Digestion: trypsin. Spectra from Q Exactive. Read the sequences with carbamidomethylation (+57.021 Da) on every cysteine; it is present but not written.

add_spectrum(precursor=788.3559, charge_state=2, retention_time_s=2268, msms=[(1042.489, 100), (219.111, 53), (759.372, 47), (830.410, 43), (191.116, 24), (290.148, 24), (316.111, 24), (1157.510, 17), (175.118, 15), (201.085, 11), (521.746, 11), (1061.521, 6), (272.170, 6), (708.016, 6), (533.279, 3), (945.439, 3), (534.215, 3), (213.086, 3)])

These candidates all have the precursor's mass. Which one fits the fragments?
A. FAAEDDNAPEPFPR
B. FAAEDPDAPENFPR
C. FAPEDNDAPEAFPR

It's B: FAAEDPDAPENFPR.

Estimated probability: 99%
Ions assigned:
y_1	175.118
a_2	191.116
internal AE	201.085
internal DP	213.086
b_2	219.111
y_2	272.170
b_3	290.148
internal AED	316.111
y_9++	521.746
y_4	533.279
b_5	534.215
y_6	759.372
y_7	830.410
y_8	945.439
y_9	1042.489
y_10	1157.510